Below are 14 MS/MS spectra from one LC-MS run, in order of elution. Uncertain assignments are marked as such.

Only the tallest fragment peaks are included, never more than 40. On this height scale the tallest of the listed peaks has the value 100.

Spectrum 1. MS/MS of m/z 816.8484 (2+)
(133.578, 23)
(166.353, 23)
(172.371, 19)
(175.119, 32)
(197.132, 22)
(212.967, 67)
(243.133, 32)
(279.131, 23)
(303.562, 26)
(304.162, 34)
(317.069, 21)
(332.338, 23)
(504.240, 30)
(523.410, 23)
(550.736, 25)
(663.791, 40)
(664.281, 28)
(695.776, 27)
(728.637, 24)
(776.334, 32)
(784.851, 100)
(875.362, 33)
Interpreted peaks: 175.119 [y1 +R], 304.162 [y2 +E], 504.240 [y4 +AE], 875.362 [y7 +SHM[Oxidation]], 695.776 [y12(2+)], 243.133 [b2 +LE], 784.851 [prec-CH4SO(2+)]
Proposed peptide: LEGSEQNSHM[Oxidation]AEER, fairly confident
Elemental formula: C63H101N21O28S; Backbone bonds with an ion: 5 of 13; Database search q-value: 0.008

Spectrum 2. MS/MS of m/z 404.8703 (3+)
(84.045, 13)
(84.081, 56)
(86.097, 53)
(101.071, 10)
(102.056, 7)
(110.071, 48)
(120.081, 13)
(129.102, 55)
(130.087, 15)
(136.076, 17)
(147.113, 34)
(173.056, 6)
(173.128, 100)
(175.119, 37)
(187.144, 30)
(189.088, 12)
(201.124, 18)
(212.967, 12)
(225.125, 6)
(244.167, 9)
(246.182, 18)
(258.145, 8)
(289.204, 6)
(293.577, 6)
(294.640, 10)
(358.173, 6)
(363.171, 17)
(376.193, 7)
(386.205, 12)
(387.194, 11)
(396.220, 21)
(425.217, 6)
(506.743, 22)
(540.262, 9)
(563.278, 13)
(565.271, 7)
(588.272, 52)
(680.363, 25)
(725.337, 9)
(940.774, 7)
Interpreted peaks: 175.119 [y1 +R], 376.193 [y3 +NS], 588.272 [y5 +PD], 294.640 [y5(2+)], 725.337 [y6 +H], 363.171 [y6(2+)], 506.743 [y9(2+) +STV], 563.278 [y10(2+) +L], 201.124 [b2 +SL], 173.128 [a2], 189.088 [int(ST)], 425.217 [int(STVH)], 86.097 [immonium L/I], 110.071 [immonium H]
Proposed peptide: SLSTVHPDNSR, confident
Elemental formula: C49H81N17O19; Backbone bonds with an ion: 6 of 10; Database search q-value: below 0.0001

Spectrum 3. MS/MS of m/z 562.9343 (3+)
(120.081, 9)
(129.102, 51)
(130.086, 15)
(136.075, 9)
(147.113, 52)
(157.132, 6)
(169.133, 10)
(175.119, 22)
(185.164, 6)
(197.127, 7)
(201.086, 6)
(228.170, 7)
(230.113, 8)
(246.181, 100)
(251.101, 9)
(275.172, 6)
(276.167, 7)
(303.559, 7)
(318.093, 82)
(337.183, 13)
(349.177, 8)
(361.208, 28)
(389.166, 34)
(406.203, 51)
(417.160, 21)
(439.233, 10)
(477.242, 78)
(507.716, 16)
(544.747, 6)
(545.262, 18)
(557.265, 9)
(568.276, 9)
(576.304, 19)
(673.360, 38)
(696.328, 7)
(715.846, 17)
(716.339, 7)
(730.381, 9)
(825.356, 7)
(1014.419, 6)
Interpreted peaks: 175.119 [y1 +R], 349.177 [y3 +SS], 406.203 [y4 +G], 477.242 [y5 +A], 576.304 [y6 +V], 673.360 [y7 +P], 337.183 [y7(2+)], 730.381 [y8 +G], 276.167 [b2 +KF], 439.233 [b3 +Y], 568.276 [b4 +E], 696.328 [b5 +Q], 1014.419 [b8 +M[Oxidation]NG], 507.716 [b8(2+)], 230.113 [y5-H2O(2+)], 825.356 [b6-H2O], 557.265 [prec-NH3(3+)], 120.081 [immonium F], 136.075 [immonium Y]
Proposed peptide: KFYEQM[Oxidation]NGPVAGSSR, confident
Elemental formula: C72H111N21O24S; Backbone bonds with an ion: 11 of 14; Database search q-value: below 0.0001

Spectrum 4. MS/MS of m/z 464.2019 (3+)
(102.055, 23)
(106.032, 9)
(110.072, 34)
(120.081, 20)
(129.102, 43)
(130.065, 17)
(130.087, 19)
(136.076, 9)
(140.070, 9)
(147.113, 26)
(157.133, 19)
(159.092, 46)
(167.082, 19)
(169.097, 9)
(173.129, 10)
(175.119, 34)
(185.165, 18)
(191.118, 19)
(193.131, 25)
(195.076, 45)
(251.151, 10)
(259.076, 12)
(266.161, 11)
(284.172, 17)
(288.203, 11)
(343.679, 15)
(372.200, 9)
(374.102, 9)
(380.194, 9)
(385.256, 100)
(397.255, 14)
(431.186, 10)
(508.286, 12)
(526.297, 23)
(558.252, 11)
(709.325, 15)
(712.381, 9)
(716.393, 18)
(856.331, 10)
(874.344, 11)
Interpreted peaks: 147.113 [y1 +K], 284.172 [y2 +H], 397.255 [y3 +L], 526.297 [y4 +E], 712.381 [y5 +W], 558.252 [y8(2+) +DC[Propionamide]N], 129.102 [y1-H2O], 130.087 [y1-NH3], 266.161 [y2-H2O], 508.286 [y4-H2O], 259.076 [b2-NH3], 374.102 [b3-NH3], 380.194 [int(ELH)], 102.055 [immonium E], 110.072 [immonium H], 159.092 [immonium W]
Proposed peptide: QM[Oxidation]DC[Propionamide]NWELHK, confident
Elemental formula: C58H87N17O19S2; Backbone bonds with an ion: 6 of 9; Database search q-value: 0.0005

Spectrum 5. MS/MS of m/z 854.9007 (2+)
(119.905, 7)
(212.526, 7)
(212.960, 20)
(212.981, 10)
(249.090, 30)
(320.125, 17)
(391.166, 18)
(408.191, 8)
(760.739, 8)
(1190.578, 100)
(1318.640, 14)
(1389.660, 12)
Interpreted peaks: 1190.578 [y11], 1318.640 [y12 +Q], 1389.660 [y13 +A], 249.090 [b2 +M[Oxidation]T], 320.125 [b3 +A], 391.166 [b4 +A]
Proposed peptide: M[Oxidation]TAAQPSETTVGNMVR, fairly confident
Elemental formula: C68H117N21O26S2; Backbone bonds with an ion: 4 of 15; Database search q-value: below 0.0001

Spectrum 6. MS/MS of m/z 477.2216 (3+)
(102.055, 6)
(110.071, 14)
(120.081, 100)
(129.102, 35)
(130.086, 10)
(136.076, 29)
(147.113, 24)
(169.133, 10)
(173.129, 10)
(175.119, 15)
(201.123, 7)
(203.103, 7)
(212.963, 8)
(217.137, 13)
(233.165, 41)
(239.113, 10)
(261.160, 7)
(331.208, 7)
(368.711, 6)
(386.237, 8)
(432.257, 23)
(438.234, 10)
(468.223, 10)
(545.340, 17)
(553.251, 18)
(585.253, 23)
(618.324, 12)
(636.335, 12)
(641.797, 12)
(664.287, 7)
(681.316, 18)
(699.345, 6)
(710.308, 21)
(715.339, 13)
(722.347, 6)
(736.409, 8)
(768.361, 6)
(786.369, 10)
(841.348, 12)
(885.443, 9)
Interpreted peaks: 147.113 [y1 +K], 641.797 [y10(2+)], 261.160 [b2 +FL], 585.253 [b9(2+)], 129.102 [y1-H2O], 130.086 [y1-NH3], 233.165 [a2], 120.081 [immonium F]
Proposed peptide: FLNNFDRDM[Oxidation]NK, fairly confident
Elemental formula: C61H92N18O20S; Backbone bonds with an ion: 4 of 10; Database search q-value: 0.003
Probably co-isolated: KGSIYSLNEGYAK (3+, m/z 477.25): 386.237 [b4], 438.234 [y4], 636.335 [b6], 681.316 [y6]

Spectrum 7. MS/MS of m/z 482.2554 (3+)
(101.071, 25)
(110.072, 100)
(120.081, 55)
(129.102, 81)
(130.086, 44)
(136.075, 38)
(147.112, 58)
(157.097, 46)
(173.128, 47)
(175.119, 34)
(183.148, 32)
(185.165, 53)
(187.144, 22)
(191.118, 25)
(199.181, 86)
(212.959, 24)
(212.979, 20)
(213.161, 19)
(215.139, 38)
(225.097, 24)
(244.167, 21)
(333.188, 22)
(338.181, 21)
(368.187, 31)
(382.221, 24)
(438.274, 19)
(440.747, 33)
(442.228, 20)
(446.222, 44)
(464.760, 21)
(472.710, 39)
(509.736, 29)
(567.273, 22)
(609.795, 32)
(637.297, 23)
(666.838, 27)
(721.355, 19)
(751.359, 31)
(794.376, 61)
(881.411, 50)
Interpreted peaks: 175.119 [y1 +R], 333.188 [y3 +GT], 794.376 [y7], 881.411 [y8 +S], 509.736 [y9(2+) +H], 609.795 [y11(2+) +SL], 199.181 [a2], 338.181 [int(SLH)], 110.072 [immonium H], 136.075 [immonium Y]
Proposed peptide: LLSLHSPNSYGTR, confident
Elemental formula: C63H101N19O20; Backbone bonds with an ion: 6 of 12; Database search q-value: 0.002

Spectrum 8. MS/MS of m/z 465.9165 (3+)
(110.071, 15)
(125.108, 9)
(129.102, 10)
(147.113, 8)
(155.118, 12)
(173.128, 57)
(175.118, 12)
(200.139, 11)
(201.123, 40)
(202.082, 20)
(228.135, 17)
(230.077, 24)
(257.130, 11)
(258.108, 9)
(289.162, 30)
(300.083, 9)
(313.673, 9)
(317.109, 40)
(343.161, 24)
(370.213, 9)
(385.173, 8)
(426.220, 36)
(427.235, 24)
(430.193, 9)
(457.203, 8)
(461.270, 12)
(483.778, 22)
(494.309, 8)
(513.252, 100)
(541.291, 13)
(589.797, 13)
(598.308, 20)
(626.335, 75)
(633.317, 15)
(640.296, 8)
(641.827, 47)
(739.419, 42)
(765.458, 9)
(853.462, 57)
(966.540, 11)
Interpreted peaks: 147.113 [y1 +K], 966.540 [y9], 483.778 [y9(2+)], 541.291 [y10(2+) +D], 430.193 [b4], 129.102 [y1-H2O], 385.173 [b7-NH3(2+)], 110.071 [immonium H]
Proposed peptide: SQVDRAEVHAGVK, tentative

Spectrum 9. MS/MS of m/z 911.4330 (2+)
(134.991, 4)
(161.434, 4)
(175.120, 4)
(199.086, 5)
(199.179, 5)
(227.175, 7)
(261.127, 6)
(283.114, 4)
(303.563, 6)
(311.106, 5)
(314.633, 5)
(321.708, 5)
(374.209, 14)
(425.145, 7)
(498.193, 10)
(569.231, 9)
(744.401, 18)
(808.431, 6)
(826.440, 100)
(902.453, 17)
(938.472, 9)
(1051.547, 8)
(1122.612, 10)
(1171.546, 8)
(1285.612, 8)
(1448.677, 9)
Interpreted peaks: 175.120 [y1 +R], 826.440 [y8], 1171.546 [y11 +TED], 1285.612 [y12 +N], 1448.677 [y13 +Y], 227.175 [b2 +LL], 374.209 [b3 +M[Oxidation]], 808.431 [y8-H2O], 199.179 [a2], 261.127 [int(LM[Oxidation])], 311.106 [int(M[Oxidation]Y)], 425.145 [int(M[Oxidation]YN)]
Proposed peptide: LLM[Oxidation]YNTEDPPGSEALR, fairly confident
Elemental formula: C78H124N20O28S; Backbone bonds with an ion: 6 of 15; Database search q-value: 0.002

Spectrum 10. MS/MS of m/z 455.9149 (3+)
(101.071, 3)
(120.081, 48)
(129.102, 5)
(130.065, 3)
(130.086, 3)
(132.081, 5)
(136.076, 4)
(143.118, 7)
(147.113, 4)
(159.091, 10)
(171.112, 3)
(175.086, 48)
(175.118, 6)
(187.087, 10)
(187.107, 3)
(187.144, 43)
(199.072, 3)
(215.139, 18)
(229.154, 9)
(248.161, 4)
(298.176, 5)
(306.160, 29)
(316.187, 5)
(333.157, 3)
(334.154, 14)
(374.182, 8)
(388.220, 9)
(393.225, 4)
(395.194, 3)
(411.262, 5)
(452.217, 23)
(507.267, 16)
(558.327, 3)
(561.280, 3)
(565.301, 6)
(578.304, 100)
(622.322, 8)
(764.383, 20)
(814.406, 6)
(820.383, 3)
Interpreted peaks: 147.113 [y1 +K], 248.161 [y2 +T], 395.194 [y3 +M[Oxidation]], 452.217 [y4 +G], 565.301 [y5 +I], 622.322 [y6 +G], 215.139 [b2 +TL], 316.187 [b3 +T], 129.102 [y1-H2O], 130.086 [y1-NH3], 388.220 [y4-CH4SO], 558.327 [y6-CH4SO], 820.383 [y8-H2O], 298.176 [b3-H2O], 411.262 [b4-H2O], 187.144 [a2]
Proposed peptide: TLTIVDTGIGM[Oxidation]TK, tentative / TLTLVDTGIGM[Oxidation]TK, tentative
These differ only by I and L, which have the same mass.
Probably co-isolated: FWANFAR (2+, m/z 456.23): 175.118 [y1], 334.154 [b2], 393.225 [y3], 507.267 [y4], 578.304 [y5], 764.383 [y6]

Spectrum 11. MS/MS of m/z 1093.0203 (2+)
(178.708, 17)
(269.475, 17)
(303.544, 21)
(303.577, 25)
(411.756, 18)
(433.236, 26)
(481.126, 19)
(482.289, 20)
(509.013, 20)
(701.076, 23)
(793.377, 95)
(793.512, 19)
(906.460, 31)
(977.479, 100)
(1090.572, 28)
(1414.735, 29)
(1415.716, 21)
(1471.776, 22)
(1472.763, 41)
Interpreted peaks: 433.236 [y4], 793.377 [y8], 906.460 [y9 +I], 977.479 [y10 +A], 1090.572 [y11 +I], 1414.735 [y14 +PNL], 1471.776 [y15 +G]
Proposed peptide: SFC[Propionamide]SM[Oxidation]AGPNLIAIGSSESAQK, fairly confident
Elemental formula: C91H149N25O33S2; Backbone bonds with an ion: 7 of 20; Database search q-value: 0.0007

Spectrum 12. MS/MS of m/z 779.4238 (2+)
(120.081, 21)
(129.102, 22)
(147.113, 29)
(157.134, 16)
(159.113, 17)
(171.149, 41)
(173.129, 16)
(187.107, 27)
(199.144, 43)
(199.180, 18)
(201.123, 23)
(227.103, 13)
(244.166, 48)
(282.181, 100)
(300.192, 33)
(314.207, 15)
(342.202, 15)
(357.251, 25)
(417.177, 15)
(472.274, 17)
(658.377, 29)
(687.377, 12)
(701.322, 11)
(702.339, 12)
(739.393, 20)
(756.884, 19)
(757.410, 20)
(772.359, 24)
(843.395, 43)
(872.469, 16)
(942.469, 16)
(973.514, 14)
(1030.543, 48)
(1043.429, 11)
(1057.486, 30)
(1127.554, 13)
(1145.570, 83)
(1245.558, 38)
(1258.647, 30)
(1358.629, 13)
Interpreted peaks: 147.113 [y1 +K], 244.166 [y2 +P], 357.251 [y3 +L], 472.274 [y4 +D], 658.377 [y6 +SV], 872.469 [y8 +DV], 973.514 [y9 +T], 1030.543 [y10 +G], 1145.570 [y11 +D], 1258.647 [y12 +L], 187.107 [b2 +VS], 300.192 [b3 +L], 129.102 [y1-H2O], 1127.554 [y11-H2O], 282.181 [b3-H2O], 159.113 [a2], 173.129 [int(SL-CO)], 201.123 [int(SL)], 314.207 [int(SLL)], 342.202 [int(LLD)]
Proposed peptide: VSLLDGTDVSVDLPK, confident
Elemental formula: C68H116N16O25; Backbone bonds with an ion: 11 of 14; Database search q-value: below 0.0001
Probably co-isolated: VVIGMDVAASEFYR (2+, m/z 778.89): 199.144 [b2], 701.322 [y5], 772.359 [y6], 843.395 [y7], 942.469 [y8], 1245.558 [y11]

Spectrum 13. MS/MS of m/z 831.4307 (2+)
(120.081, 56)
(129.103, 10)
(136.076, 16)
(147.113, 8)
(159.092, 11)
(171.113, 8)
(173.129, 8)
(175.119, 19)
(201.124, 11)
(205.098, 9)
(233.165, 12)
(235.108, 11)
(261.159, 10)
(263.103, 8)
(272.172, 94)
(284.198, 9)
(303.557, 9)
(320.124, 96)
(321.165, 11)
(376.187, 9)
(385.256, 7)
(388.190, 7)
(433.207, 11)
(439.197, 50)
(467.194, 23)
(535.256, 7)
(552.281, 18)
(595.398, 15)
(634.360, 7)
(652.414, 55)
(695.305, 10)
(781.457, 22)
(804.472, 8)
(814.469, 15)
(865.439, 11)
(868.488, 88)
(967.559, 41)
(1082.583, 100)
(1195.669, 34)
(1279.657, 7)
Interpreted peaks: 175.119 [y1 +R], 272.172 [y2 +P], 385.256 [y3 +I], 595.398 [y5 +PL], 652.414 [y6 +G], 781.457 [y7 +E], 868.488 [y8 +S], 967.559 [y9 +V], 1082.583 [y10 +D], 1195.669 [y11 +I], 205.098 [b2 +FG], 320.124 [b3 +D], 467.194 [b4 +F], 695.305 [b6 +ID], 439.197 [a4], 233.165 [int(FI-CO)], 235.108 [int(DF-CO)], 261.159 [int(FI)], 263.103 [int(DF)], 376.187 [int(DFI)], 433.207 [int(GDFI)], 120.081 [immonium F]
Proposed peptide: FGDFIDVSEGPLIPR, confident
Elemental formula: C77H116N18O23; Backbone bonds with an ion: 12 of 14; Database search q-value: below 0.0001

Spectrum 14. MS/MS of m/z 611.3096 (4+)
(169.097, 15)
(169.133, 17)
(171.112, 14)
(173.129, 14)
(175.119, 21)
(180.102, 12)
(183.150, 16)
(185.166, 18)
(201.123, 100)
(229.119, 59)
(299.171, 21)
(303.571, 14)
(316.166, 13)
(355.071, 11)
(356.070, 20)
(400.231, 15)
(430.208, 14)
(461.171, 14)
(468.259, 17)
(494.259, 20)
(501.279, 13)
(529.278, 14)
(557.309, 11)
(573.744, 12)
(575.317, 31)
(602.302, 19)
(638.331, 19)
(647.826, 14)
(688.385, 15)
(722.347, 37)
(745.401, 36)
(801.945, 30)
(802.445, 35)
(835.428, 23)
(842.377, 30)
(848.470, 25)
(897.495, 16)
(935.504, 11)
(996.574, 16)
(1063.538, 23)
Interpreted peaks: 175.119 [y1 +R], 400.231 [y3 +PQ], 501.279 [y4 +T], 638.331 [y5 +H], 848.470 [y7 +PI], 935.504 [y8 +S], 468.259 [y8(2+)], 647.826 [y11(2+) +DML], 575.317 [b5], 169.097 [b2-NH3], 557.309 [b5-H2O], 461.171 [int(PM[Oxidation]TD)]
Proposed peptide: KGLEFPM[Oxidation]TDLDMLSPIHTPQR, leaning / KGLEFPMTDLDM[Oxidation]LSPIHTPQR, doubtful
Positional isomers that this scan does not fully resolve.

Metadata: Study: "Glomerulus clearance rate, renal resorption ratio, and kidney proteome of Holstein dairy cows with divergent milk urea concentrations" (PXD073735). Organism: Bos taurus. Recorded for this sample: strain: German Holstein; material: kidney cortex and medulla; medium: total mixed ration, 15% crude protein. The enzyme used for digestion was trypsin. Instrument used: Q Exactive HF.